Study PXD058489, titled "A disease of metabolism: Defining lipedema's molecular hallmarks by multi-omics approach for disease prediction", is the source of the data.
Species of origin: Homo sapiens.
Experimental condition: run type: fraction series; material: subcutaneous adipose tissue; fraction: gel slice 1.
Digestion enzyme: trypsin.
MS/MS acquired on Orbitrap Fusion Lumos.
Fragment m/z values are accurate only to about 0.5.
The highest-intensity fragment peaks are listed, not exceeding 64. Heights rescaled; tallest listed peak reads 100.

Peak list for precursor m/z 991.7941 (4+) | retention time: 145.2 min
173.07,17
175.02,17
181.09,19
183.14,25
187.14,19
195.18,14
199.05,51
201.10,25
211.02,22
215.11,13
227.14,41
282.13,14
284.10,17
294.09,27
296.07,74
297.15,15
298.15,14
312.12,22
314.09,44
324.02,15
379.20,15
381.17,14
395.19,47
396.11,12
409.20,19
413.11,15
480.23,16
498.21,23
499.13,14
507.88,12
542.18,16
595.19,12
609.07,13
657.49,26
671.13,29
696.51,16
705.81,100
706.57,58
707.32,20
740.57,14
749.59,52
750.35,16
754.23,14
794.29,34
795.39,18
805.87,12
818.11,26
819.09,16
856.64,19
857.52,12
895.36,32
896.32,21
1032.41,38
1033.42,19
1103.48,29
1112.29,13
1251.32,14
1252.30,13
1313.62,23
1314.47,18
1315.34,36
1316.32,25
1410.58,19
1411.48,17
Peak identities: [(175.02, "y1"), (794.29, "y8"), (895.36, "y9"), (1032.41, "y10"), (1103.48, "y11"), (1313.62, "y13"), (657.49, "y13(2+)"), (1410.58, "y14"), (705.81, "y14(2+)"), (749.59, "y15(2+)"), (805.87, "y16(2+)"), (856.64, "y17(2+)"), (1112.29, "y22(2+)"), (227.14, "b2"), (314.09, "b3"), (296.07, "b3-H2O"), (409.20, "b4-H2O"), (199.05, "a2"), (795.39, "y8 iso1"), (896.32, "y9 iso1"), (1033.42, "y10 iso1"), (1314.47, "y13 iso1"), (1411.48, "y14 iso1")]
Shortlist: {"LLSLPPEAFEM[+15.9949]PLTADPTLTVTISPPLAHTGPGPVLVR": "fairly confident, 90%"}
Molecular formula: C182H295N43O53S; Calculated mass: 3963.1431 Da; Precursor error: +1.1 ppm; Bonds covered: 13 of 37; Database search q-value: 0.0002; Precursor neutral mass: 3963.147 Da; Residues whose order the peaks leave open: L4-D16, P17-V21, P26-L27, G31-V37